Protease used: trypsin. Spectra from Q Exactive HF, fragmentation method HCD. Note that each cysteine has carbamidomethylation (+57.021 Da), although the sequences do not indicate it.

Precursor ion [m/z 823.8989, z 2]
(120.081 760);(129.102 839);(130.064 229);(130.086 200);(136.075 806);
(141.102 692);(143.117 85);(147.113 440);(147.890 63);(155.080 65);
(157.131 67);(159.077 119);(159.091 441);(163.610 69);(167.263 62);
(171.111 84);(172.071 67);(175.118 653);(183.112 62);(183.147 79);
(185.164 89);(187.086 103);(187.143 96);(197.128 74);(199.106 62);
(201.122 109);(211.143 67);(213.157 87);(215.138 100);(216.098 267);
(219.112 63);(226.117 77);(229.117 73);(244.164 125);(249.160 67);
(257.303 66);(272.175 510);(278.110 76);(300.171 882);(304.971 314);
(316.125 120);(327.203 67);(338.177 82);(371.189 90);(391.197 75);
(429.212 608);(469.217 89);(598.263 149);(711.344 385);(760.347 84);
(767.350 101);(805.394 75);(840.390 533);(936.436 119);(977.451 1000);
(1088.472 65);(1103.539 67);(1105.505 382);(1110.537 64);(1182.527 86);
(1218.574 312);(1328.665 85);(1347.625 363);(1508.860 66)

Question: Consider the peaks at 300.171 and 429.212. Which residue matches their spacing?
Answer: A gap of 129.041 fits glutamate (E), residue mass 129.043.

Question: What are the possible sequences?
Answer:
  LWELQHEIEMYR - 0.99

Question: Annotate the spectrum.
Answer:
- immonium Y, 136.075
- immonium W, 159.091
- y1, 175.118
- a2, 272.175
- b2, 300.171
- internal-WE, 316.125
- y2, 338.177
- internal-ELQ, 371.189
- b3, 429.212
- y3, 469.217
- y4, 598.263
- y5, 711.344
- y11²⁺, 767.350
- y6, 840.390
- y7, 977.451
- y8-NH3, 1088.472
- y8, 1105.505
- y9, 1218.574
- y10, 1347.625

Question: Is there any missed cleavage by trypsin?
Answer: No, none.